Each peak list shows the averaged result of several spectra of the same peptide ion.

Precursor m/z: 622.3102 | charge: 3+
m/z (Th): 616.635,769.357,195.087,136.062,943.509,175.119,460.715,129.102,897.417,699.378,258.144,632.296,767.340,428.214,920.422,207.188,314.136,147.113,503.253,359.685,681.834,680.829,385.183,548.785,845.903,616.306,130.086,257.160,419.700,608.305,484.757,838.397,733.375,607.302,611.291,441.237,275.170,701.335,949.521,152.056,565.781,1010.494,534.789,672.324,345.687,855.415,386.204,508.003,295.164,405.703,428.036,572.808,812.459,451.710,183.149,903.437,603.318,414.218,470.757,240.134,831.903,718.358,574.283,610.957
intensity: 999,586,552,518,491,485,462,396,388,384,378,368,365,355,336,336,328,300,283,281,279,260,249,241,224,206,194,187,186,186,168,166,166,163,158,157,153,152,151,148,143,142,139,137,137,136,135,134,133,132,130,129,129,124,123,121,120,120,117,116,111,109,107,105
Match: RRFEEHLQHEAQER [firm]
Mods: none; Theoretical neutral mass: 1863.9088 Da; Intensity explained: 42%; Bonds covered: 8 of 13; Protein's organism: Escherichia coli
Fragment matches: 175.119 is y_1, 503.253 is y_4, 632.296 is y_5, 769.357 is y_6, 385.183 is y_6²⁺, 897.417 is y_7, 1010.494 is y_8, 574.283 is y_9²⁺, 295.164 is b_4²⁺, 718.358 is b_5, 359.685 is b_5²⁺, 855.415 is b_6, 428.214 is b_6²⁺, 484.757 is b_7²⁺, 548.785 is b_8²⁺, 681.834 is b_10²⁺, 845.903 is b_13²⁺, 701.335 is b_5-NH3, 838.397 is b_6-NH3, 419.700 is b_6-NH3²⁺, 608.305 is b_9-H2O²⁺, 616.306 is precursor-H2O³⁺, 616.635 is precursor-NH3³⁺

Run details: The origin of the sample is Escherichia coli. Note that fragmentation was by HCD.